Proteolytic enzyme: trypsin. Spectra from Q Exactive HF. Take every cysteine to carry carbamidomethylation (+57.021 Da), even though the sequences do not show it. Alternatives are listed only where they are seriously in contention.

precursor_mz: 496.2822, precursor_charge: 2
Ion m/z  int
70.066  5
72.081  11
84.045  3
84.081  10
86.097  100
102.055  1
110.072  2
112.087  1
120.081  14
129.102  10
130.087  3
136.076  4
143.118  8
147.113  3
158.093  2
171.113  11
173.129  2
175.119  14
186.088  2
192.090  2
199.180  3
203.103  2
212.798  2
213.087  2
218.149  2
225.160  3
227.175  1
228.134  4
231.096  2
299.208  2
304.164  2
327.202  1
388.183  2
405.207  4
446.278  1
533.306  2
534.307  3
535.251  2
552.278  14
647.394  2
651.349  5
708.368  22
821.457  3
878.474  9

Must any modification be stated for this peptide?
No, there is none to report.

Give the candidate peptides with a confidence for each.
LGLGVFTER (prob. 99%)

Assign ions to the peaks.
72.081 Imm-V
84.045 Imm-E-H2O
86.097 Imm-L/I
102.055 Imm-E
112.087 Imm-R-NH3
120.081 Imm-F
143.118 a2
158.093 y1-NH3
171.113 b2
175.119 y1
203.103 TE-CO internal
213.087 TE-H2O internal
228.134 GLG internal
231.096 TE internal
304.164 y2
327.202 GLGV internal
388.183 y3-NH3
405.207 y3
535.251 y4-NH3
552.278 y4
651.349 y5
708.368 y6
821.457 y7
878.474 y8

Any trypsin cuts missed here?
None were missed.